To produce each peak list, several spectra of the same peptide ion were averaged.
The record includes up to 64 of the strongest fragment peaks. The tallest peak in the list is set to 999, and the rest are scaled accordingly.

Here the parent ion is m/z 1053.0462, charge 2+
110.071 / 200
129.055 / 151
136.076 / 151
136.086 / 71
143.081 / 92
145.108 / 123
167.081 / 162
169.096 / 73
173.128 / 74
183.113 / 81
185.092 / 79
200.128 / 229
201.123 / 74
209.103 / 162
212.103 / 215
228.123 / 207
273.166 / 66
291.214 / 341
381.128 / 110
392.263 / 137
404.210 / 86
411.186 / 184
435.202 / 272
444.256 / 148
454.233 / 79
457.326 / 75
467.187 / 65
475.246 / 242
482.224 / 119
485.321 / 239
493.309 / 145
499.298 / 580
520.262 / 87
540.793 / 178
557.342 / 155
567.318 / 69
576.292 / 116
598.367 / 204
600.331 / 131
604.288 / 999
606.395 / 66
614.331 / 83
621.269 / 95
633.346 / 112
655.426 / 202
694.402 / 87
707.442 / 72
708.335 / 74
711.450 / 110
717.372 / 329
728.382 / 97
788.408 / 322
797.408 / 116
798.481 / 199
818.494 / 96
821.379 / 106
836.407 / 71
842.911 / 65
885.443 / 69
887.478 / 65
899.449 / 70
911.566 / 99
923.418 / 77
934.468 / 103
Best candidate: [iTRAQ4plex]-QMAEIAVNAVLTVADMER
Estimated probability: 0.99
Close rivals: n/a
Modifications: an iTRAQ 4-plex tag on the N-terminus | Formula: C86[13C]3H153N24[15N]O29S2 | Monoisotopic mass: 2104.0778 Da | Cleavages seen: 11 of 17
Assigned peaks:
110.071 / 200 [?]
129.055 / 151 [?]
136.076 / 151 [?]
136.086 / 71 [?]
143.081 / 92 [?]
145.108 / 123 [tag ion]
167.081 / 162 [?]
169.096 / 73 [?]
173.128 / 74 [?]
183.113 / 81 [?]
185.092 / 79 [?]
200.128 / 229 [?]
201.123 / 74 [?]
209.103 / 162 [?]
212.103 / 215 [?]
228.123 / 207 [?]
273.166 / 66 [b1]
291.214 / 341 [?]
381.128 / 110 [?]
392.263 / 137 [?]
404.210 / 86 [b2]
411.186 / 184 [?]
435.202 / 272 [y3]
444.256 / 148 [?]
454.233 / 79 [?]
457.326 / 75 [?]
467.187 / 65 [?]
475.246 / 242 [b3]
482.224 / 119 [?]
485.321 / 239 [?]
493.309 / 145 [?]
499.298 / 580 [?]
520.262 / 87 [?]
540.793 / 178 [?]
557.342 / 155 [?]
567.318 / 69 [?]
576.292 / 116 [a4]
598.367 / 204 [?]
600.331 / 131 [?]
604.288 / 999 [b4]
606.395 / 66 [?]
614.331 / 83 [?]
621.269 / 95 [y5]
633.346 / 112 [?]
655.426 / 202 [?]
694.402 / 87 [?]
707.442 / 72 [?]
708.335 / 74 [?]
711.450 / 110 [?]
717.372 / 329 [b5]
728.382 / 97 [?]
788.408 / 322 [b6]
797.408 / 116 [?]
798.481 / 199 [?]
818.494 / 96 [?]
821.379 / 106 [y7]
836.407 / 71 [?]
842.911 / 65 [?]
885.443 / 69 [?]
887.478 / 65 [b7]
899.449 / 70 [?]
911.566 / 99 [?]
923.418 / 77 [?]
934.468 / 103 [y8]

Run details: The sample under study is from Plasmodium falciparum. Precursor fragmentation: HCD.